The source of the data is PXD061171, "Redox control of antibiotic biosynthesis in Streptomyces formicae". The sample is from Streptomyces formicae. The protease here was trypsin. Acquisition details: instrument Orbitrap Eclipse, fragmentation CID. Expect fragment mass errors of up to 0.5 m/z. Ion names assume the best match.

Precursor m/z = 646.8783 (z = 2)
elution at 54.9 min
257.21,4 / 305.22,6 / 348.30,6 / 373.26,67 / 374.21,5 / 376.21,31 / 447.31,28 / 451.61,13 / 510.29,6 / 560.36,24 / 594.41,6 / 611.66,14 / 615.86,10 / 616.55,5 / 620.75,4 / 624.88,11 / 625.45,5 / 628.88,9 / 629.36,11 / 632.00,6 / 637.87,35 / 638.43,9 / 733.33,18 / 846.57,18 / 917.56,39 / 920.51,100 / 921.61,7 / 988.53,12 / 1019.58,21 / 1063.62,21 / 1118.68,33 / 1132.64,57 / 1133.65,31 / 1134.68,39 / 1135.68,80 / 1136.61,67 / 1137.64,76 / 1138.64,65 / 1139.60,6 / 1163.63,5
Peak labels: {"373.26": "y3", "733.33": "y7", "846.57": "y8", "917.56": "y9", "376.21": "b1", "447.31": "b2", "560.36": "b3", "920.51": "b7", "1019.58": "b8", "1118.68": "b9", "257.21": "y2-NH3", "348.30": "a1", "629.36": "b4-H2O or y6-NH3", "637.87": "p-H2O 2+", "374.21": "y3 13C", "921.61": "b7 13C"}
ID: (tmtpro)-AALSGTDVVR
P(correct): 0.99
Modifications: a TMTpro tag on the N-terminus | Formula: C49[13C]7H98N14[15N]2O18 | Theoretical neutral mass: 1291.7421 Da | Bonds covered: 6 of 9 | From protein: SnoaL-like domain-containing protein (KY5_8009, A0A291QNA7) | Residues: 95-104 | Observed mass: 1291.742 Da